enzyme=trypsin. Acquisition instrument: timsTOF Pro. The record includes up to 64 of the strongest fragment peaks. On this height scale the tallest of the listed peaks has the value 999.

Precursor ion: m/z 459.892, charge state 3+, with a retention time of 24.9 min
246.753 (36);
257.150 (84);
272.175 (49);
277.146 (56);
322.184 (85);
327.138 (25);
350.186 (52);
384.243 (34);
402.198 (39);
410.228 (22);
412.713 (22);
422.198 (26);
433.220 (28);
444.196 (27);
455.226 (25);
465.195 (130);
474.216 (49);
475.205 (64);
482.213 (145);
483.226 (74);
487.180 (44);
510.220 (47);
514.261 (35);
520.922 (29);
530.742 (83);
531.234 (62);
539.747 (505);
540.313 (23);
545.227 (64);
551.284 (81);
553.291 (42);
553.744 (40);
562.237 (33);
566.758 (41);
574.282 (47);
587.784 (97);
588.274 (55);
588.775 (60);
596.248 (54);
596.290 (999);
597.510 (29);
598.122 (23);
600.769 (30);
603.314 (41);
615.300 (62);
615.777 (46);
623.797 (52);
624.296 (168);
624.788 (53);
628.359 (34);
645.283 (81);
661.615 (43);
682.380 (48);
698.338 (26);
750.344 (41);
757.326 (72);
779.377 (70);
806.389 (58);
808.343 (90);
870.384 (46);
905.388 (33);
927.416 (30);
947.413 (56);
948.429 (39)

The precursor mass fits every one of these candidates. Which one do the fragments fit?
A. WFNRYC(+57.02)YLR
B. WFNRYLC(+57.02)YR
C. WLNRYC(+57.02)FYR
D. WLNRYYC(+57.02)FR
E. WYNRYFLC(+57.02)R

The peptide is WLNRYYC(+57.02)FR (D). How many b and y ions match? 1 for A, 1 for B, 4 for C, 6 for D and 1 for E.

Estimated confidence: 0.90
Fragment ions:
596.290	y8++
539.747	y7++
482.213	y3
465.195	y3-NH3
587.784	y8-NH3++
808.343	y5
322.184	y2
645.283	y4
531.234	y7-NH3++
277.146	b4-NH3++
947.413	y6-NH3
272.175	a2
474.216	y6-NH3++
553.291	b4-NH3